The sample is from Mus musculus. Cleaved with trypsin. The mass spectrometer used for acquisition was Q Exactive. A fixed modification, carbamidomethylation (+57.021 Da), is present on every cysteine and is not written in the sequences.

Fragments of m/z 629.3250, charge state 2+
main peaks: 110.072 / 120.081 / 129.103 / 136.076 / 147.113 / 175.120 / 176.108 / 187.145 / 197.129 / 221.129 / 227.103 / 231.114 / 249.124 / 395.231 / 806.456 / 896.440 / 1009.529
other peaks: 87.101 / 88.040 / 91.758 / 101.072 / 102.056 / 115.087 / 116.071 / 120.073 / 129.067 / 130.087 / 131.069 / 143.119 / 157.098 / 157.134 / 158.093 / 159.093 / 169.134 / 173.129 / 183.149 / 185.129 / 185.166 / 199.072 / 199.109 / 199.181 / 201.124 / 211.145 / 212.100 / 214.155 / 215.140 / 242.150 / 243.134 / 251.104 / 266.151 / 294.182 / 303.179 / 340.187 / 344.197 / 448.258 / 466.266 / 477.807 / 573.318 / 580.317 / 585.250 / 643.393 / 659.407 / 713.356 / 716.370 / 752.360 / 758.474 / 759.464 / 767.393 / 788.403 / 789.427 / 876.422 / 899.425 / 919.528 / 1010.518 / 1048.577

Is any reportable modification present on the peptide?
No, there is none to report.

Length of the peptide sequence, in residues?
Number of residues: 11.

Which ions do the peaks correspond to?
147.11 [y1+ +K]; 294.18 [y2+ +F]; 395.23 [y3+ +T]; 466.27 [y4+ +A]; 767.39 [y7+ +DSV]; 896.44 [y8+ +E]; 1009.53 [y9+ +I]; 249.12 [b2+ +FT]; 129.10 [y1-H2O+]; 130.09 [y1-NH3+]; 448.26 [y4-H2O+]; 231.11 [b2-H2O+]; 344.20 [b3-H2O+]; 221.13 [a2+]; 88.04 [D immonium]; 102.06 [E immonium]; 120.08 [F immonium]

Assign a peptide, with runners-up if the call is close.
1) FTIEDSVATFK (99%)

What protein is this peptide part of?
Ras GTPase-activating protein 2 (Rasa2, P58069), residues 796 to 806.